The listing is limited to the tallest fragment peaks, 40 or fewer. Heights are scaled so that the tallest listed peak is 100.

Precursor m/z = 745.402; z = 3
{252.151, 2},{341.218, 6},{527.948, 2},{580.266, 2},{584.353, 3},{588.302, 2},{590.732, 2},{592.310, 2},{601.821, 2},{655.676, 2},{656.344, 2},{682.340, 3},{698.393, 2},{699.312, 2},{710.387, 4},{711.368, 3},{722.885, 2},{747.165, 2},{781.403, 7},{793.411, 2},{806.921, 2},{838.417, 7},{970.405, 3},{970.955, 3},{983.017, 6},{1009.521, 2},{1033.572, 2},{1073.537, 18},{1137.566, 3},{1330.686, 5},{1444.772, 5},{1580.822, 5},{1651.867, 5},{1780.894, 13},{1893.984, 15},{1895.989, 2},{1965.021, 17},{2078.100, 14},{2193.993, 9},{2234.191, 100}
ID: GVIALEAHIEKPHESTIFSR
Match probability: 99%
Lower-ranked matches: nothing close
PTMs: none
Calculated monoisotopic mass: 2233.1855 Da
Matched intensity: 75%
Bonds covered: 11 of 19
Neutral mass: 2233.184 Da
Fragment assignments:
  710.387 y6
  1073.537 y9 +PHE
  1330.686 y11 +EK
  1580.822 y13 +HI
  1651.867 y14 +A
  1780.894 y15 +E
  1893.984 y16 +L
  1965.021 y17 +A
  983.017 y17^2
  655.676 y17^3
  2078.100 y18 +I
  341.218 b4
  1033.572 b10
  698.393 b13^2 +KPH
  592.310 y10-H2O^2
  2234.191 precursor

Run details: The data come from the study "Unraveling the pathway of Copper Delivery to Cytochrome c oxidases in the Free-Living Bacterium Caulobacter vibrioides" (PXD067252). This one is from Caulobacter vibrioides NA1000. Sample details: strain: NA1000; material: whole cells. Enzymatic digestion was performed using trypsin. The experiment used timsTOF Pro as its mass spectrometer.